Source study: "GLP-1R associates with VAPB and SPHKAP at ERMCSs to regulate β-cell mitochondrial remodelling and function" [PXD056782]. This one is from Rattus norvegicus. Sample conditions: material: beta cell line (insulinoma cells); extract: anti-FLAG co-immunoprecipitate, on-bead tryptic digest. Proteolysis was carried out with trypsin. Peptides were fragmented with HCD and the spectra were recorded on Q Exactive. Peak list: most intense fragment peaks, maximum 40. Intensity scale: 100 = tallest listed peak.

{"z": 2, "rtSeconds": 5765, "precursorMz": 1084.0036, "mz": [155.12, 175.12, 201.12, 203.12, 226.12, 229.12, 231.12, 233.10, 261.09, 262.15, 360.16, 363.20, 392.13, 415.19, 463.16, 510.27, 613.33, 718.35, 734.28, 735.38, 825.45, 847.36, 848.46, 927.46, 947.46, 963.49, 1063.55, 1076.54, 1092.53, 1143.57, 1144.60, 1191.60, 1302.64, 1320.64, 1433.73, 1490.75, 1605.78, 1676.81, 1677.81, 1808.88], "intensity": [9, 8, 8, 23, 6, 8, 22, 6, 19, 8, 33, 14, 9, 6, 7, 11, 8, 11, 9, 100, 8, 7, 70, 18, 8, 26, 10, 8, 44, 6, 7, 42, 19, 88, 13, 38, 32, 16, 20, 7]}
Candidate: VMEMADGIEVEDLPQFTSR
ID confidence: 99%
Other possibilities: none in contention
Modified residues: none
Explained intensity: 87%
Bond coverage: 16 of 18
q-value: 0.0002
Taxon: Rattus norvegicus
Measured neutral mass: 2165.993 Da
Stretches of unproven order: V1-M2, P14-Q15
Fragment ions: y1 at 175.12; y2 at 262.15; y3 at 363.20; y4 at 510.27; y6 at 735.38; y7 at 848.46; y8 at 963.49; y9 at 1092.53; y10 at 1191.60; y11 at 1320.64; y12 at 1433.73; y13 at 1490.75; y14 at 1605.78; y15 at 1676.81; b2 at 231.12; b3 at 360.16; b7 at 734.28; b8 at 847.36; y6-NH3 at 718.35; y11-H2O at 1302.64; a2 at 203.12; int EV-CO at 201.12; int PQ at 226.12; int EV at 229.12; int ME-CO at 233.10; int ME at 261.09; int MEM at 392.13; y15 13C at 1677.81